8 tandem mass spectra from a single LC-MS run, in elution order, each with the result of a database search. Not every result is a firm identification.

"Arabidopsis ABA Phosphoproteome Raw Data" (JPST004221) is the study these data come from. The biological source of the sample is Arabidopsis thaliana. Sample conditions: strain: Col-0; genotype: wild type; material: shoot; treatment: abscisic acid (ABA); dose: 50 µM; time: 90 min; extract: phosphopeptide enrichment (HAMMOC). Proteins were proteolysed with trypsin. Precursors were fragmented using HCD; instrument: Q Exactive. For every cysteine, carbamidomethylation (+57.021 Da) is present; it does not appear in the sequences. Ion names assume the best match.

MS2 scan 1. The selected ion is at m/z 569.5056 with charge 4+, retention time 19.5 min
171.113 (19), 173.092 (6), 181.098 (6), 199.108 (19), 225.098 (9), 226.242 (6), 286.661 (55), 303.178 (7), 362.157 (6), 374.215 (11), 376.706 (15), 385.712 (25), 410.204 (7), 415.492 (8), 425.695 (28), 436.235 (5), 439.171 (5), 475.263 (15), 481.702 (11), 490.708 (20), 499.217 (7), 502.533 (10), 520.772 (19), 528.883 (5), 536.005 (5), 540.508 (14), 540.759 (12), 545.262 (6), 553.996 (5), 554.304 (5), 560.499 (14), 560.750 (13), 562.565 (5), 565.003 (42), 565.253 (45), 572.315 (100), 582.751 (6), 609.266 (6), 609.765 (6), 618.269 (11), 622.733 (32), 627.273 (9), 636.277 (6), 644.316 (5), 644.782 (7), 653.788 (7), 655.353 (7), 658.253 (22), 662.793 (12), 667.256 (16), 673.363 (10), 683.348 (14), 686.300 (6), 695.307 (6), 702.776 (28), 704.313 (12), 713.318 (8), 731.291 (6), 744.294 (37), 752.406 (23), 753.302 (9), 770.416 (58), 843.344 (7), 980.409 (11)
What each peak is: y3 303.178, y4 374.215, y5 475.263, y6 572.315, y6^2 286.661, y7 673.363, y8 770.416, y8^2 385.712, y9^2 436.235, y21^3 713.318, b2 225.098, b3 362.157, b4 499.217, b5 636.277, b12^2 667.256, b13^2 702.776, b14^2 753.302, b14^3 502.533, y6-H2O 554.304, y7-H2O 655.353, y8-H2O 752.406, y8-H2O^2 376.706, b5-H2O 618.269, b9-H3PO4 980.409, b9-H3PO4^2 490.708, b11-H3PO4^2 582.751, b11-H2O^2 622.733, b12-H2O^2 658.253, b13-H3PO4^2 653.788, b14-H3PO4^2 704.313, b14-H2O^2 744.294, b16-H2O^2 843.344, precursor-H2O^4 565.003, precursor-NH3^4 565.253, int TP-CO 171.113, int AT 173.092, int TP-H2O 181.098, int TP 199.108
Proposed peptide: HSHHHS[+79.9663]SSTPSAATPTPTAGAR (unlikely, 25%) / HSHHHSS[+79.9663]STPSAATPTPTAGAR (unlikely, 25%) / HSHHHSSST[+79.9663]PSAATPTPTAGAR (unlikely, 25%) / HSHHHSSS[+79.9663]TPSAATPTPTAGAR (unlikely, 20%)
The site of the modification is ambiguous.

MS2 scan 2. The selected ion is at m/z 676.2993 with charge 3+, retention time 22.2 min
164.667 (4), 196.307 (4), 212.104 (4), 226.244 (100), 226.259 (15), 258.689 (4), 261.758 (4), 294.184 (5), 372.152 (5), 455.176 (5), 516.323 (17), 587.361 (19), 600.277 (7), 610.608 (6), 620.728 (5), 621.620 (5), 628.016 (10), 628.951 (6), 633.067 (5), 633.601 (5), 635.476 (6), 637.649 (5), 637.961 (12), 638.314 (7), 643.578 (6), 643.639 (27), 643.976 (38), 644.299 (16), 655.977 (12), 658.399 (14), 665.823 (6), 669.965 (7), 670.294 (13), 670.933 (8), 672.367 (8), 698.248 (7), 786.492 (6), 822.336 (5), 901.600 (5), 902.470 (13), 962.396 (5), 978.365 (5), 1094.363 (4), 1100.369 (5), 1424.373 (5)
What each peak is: y5 516.323, y6 587.361, y6^2 294.184, y7 658.399, y9 902.470, b6 698.248, b8^2 455.176, b11^2 620.728, b6-H3PO4 600.277, b9-H2O 978.365, precursor-H3PO4^3 643.639, precursor-H2O^3 670.294, precursor-H3PO4^3 iso1 643.976
Proposed peptide: SGRTS[+79.9663]EPNSEDEAAGVGKR (possible, 40%) / S[+79.9663]GRTSEPNSEDEAAGVGKR (unlikely, 30%) / SGRT[+79.9663]SEPNSEDEAAGVGKR (unlikely, 15%)
The site of the modification is ambiguous.

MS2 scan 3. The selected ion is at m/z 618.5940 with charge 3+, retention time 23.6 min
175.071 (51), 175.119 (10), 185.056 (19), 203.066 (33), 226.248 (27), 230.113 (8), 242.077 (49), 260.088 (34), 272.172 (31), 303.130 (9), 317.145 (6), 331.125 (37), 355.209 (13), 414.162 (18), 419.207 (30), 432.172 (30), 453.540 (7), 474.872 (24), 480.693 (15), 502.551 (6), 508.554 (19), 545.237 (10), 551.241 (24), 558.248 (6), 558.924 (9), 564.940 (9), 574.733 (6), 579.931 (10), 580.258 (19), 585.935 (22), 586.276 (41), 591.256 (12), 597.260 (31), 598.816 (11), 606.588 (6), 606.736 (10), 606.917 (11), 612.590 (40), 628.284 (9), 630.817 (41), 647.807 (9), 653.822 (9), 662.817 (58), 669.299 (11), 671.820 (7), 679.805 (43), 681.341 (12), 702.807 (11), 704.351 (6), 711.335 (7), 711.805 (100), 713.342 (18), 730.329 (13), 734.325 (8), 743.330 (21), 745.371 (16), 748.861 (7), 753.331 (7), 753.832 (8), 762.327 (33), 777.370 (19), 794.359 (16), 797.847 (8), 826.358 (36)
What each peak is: y1 175.119, y3 419.207, y7^2 480.693, y9^2 606.736, y11^2 711.805, y12^2 762.327, y13^2 797.847, y14^2 826.358, y14^3 551.241, b2 203.066, b3 260.088, b4 331.125, b5 432.172, y3-CH4SO 355.209, y9-CH4SO^2 574.733, y11-H3PO4^2 662.817, y11-CH4SO^2 679.805, y12-H3PO4^2 713.342, y12-CH4SO^2 730.329, y13-H3PO4^2 748.861, y14-H3PO4^2 777.370, y14-CH4SO^2 794.359, b2-H2O 185.056, b3-H2O 242.077, b5-H2O 414.162, b13-H3PO4^2 669.299, a2 175.071, a4 303.130, precursor-H3PO4^3 585.935, precursor-CH4SO^3 597.260, precursor-H2O^3 612.590, int GAT 230.113, int SGAT 317.145
Proposed peptide: DSGATPIHDGM[+15.9949]RT[+79.9663]PM[+15.9949]R (confident, 99%)
Mass error: +0.2 ppm; Bond coverage: 8 of 15; Source protein: Putative transcription elongation factor SPT5 homolog 1 (At4g08350, Q9STN3)

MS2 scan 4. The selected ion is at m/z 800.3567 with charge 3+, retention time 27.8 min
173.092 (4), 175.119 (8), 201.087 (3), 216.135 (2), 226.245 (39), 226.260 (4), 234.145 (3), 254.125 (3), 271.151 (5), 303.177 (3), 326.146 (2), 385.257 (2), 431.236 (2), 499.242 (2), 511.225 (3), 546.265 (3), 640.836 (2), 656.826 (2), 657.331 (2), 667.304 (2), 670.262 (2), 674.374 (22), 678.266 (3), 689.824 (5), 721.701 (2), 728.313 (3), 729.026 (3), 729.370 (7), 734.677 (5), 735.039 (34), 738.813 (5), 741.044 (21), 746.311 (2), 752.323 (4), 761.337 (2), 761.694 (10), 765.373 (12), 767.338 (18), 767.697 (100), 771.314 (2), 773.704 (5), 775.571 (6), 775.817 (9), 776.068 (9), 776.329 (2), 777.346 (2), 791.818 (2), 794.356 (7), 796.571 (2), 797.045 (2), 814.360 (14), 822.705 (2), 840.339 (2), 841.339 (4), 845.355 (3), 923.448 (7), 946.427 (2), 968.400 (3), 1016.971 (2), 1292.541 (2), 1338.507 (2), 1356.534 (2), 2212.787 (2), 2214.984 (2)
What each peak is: y1 175.119, y6 674.374, y8^2 499.242, y10 1292.541, y12^2 738.813, b2 271.151, b8 923.448, y12-H3PO4^2 689.824, b2-NH3 254.125, b14-H3PO4^2 814.360, precursor-H3PO4^3 767.697, precursor-H2O^3 794.356
Proposed peptide: NRPSSPFHPSQS[+79.9663]RS[+79.9663]PPPHAR (possible, 55%) / NRPSSPFHPS[+79.9663]QSRS[+79.9663]PPPHAR (unlikely, 35%)
The site of the modification is ambiguous.

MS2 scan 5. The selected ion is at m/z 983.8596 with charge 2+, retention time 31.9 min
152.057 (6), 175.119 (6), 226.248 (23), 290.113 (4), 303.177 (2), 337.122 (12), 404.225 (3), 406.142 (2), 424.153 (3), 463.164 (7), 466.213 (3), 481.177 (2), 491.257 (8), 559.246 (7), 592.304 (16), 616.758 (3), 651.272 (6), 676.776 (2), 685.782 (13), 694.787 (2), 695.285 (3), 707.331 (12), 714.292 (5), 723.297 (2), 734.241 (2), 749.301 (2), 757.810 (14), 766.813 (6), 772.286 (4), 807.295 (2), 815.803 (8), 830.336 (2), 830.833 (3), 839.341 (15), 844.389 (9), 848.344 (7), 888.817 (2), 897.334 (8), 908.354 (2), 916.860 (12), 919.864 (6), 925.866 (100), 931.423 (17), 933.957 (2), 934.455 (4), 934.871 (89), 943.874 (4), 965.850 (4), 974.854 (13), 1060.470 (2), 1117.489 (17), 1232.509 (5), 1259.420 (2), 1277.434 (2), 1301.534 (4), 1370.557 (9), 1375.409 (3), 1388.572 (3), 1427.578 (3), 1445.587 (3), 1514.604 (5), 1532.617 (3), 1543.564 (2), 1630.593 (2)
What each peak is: y1 175.119, y2 303.177, y3 404.225, y4 491.257, y5 592.304, y6 707.331, y7 844.389, y8 931.423, y8^2 466.213, y9 1060.470, y10 1117.489, y10^2 559.246, y11 1232.509, y11^2 616.758, y14 1543.564, y14^2 772.286, y15 1630.593, y15^2 815.803, y16^2 897.334, b2 337.122, b3 424.153, b4 481.177, b12 1375.409, y12-H3PO4 1301.534, y12-H3PO4^2 651.272, y13-H3PO4 1388.572, y13-H3PO4^2 694.787, y14-H3PO4 1445.587, y14-H3PO4^2 723.297, y15-H3PO4 1532.617, y15-H3PO4^2 766.813, y15-NH3^2 807.295, y16-H3PO4^2 848.344, y16-NH3^2 888.817, b3-H2O 406.142, b4-H2O 463.164, b12-H3PO4 1277.434, precursor-H3PO4^2 934.871, precursor-H2O^2 974.854, y13-H3PO4^2 iso1 695.285
Proposed peptide: [+42.0106]-MYSGSS[+79.9663]DGESHDTSTQR (probable, 95%)
Mass error: -0.1 ppm; Bond coverage: 15 of 16

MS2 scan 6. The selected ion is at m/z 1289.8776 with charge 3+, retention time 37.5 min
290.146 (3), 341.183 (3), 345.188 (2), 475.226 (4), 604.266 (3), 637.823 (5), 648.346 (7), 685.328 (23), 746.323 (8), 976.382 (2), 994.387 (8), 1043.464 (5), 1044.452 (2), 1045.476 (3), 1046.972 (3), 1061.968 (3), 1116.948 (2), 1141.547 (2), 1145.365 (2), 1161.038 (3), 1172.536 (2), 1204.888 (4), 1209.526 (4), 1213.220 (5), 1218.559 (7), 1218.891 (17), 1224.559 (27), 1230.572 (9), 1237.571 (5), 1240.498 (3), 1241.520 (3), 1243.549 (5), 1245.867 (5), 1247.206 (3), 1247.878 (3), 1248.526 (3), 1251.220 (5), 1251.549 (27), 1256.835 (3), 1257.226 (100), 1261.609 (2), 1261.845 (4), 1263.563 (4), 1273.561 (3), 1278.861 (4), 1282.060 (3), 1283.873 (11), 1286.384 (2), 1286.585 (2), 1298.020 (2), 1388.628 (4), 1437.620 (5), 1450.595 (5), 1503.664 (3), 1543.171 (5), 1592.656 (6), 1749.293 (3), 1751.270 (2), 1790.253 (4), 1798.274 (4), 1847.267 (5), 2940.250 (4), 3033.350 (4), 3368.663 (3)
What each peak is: y2 290.146, y4 475.226, y5 604.266, y8 994.387, y13 1450.595, y20^2 1116.948, b3 345.188, b6 685.328, b12^2 637.823, b22^2 1209.526, b27^2 1437.620, b34^2 1847.267, y8-H2O 976.382, y23-H3PO4^2 1248.526, y29-H3PO4^2 1543.171, b27-H3PO4^2 1388.628, b34-H3PO4^2 1798.274, precursor-H3PO4^3 1257.226, precursor-H2O^3 1283.873
Proposed peptide: STRPQDAGPHARPPS[+79.9663]SSGRS[+79.9663]VEGQGVDCTEEANDR (unlikely, 30%) / STRPQDAGPHARPPS[+79.9663]S[+79.9663]SGRSVEGQGVDCTEEANDR (unlikely, 25%) / STRPQDAGPHARPPS[+79.9663]SS[+79.9663]GRSVEGQGVDCTEEANDR (unlikely, 20%) / another sequence or form (unlikely, 25%)
The site of the modification is ambiguous.

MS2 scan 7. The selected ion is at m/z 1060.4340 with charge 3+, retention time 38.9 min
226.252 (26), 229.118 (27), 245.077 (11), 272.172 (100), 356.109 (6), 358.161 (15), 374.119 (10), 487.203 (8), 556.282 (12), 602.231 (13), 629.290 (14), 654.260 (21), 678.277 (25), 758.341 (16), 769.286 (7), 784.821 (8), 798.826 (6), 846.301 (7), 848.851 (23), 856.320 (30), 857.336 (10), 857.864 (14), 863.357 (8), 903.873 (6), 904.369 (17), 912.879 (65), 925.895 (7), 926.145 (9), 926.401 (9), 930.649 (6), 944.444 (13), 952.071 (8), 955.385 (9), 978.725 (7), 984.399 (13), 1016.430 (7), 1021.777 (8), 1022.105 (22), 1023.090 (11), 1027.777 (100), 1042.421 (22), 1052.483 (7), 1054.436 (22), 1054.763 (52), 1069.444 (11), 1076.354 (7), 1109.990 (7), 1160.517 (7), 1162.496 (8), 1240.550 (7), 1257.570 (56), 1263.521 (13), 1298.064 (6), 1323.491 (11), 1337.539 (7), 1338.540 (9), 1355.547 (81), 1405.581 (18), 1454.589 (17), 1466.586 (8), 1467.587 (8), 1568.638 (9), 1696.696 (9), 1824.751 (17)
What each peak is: y2 272.172, y5 654.260, y6 769.286, y7 856.320, y8 955.385, y9 1042.421, y12 1355.547, y12^2 678.277, y15^2 863.357, y18^2 1052.483, y19^2 1109.990, y25^3 984.399, b2 229.118, b3 358.161, b4 487.203, b5 602.231, b7 846.301, b9 1076.354, b12 1454.589, b13 1568.638, b13^2 784.821, b14 1696.696, b14^2 848.851, b15 1824.751, b15^2 912.879, b18^2 1069.444, b20^2 1162.496, b22^2 1263.521, y5-H3PO4 556.282, y7-H3PO4 758.341, y9-H3PO4 944.444, y11-H3PO4 1160.517, y12-H3PO4 1257.570, y12-H2O 1337.539, y12-H3PO4^2 629.290, y13-NH3 1466.586, y22-H3PO4^2 1240.550, y23-H3PO4^2 1298.064, y25-NH3^2 1467.587, b11-H2O 1323.491, b15-H2O^2 903.873, b15-NH3^2 904.369, b25-H3PO4^2 1405.581, precursor-H3PO4^3 1027.777, precursor-H2O^3 1054.436, precursor-NH3^3 1054.763, int DE 245.077, int DEE-H2O 356.109, int DEE 374.119, y12-H2O iso1 1338.540
Proposed peptide: LDEEDEDDDKHLNQQPSESVSDSQS[+79.9663]PR (confident, 98%)
Mass error: -1.5 ppm; Bond coverage: 17 of 26

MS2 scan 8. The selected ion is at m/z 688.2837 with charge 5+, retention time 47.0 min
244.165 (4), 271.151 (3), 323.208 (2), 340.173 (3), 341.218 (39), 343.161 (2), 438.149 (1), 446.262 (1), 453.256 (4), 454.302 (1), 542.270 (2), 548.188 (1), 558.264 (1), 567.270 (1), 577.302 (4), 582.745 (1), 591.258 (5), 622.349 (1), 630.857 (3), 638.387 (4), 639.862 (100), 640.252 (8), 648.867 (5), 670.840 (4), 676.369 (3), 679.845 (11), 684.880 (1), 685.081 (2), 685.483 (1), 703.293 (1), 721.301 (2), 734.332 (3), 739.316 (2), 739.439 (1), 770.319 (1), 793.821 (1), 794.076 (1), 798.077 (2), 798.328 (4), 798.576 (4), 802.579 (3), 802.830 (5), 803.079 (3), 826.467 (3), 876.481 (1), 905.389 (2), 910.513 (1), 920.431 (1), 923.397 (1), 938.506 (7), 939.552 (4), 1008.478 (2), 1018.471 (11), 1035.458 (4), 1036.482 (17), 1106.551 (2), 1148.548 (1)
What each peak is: y4 446.262, y5 577.302, y6 676.369, y8 876.481, y13-NH3^2 734.332, precursor-NH3^5 684.880, precursor-NH3^5 iso1 685.081
Proposed peptide: TEEDENDDEDHEHKDDKTS[+79.9663]PDSIVMVEAK (possible, 45%) / TEEDENDDEDHEHKDDKT[+79.9663]SPDSIVMVEAK (unlikely, 5%) / another sequence or form (possible, 50%)
The site of the modification is ambiguous.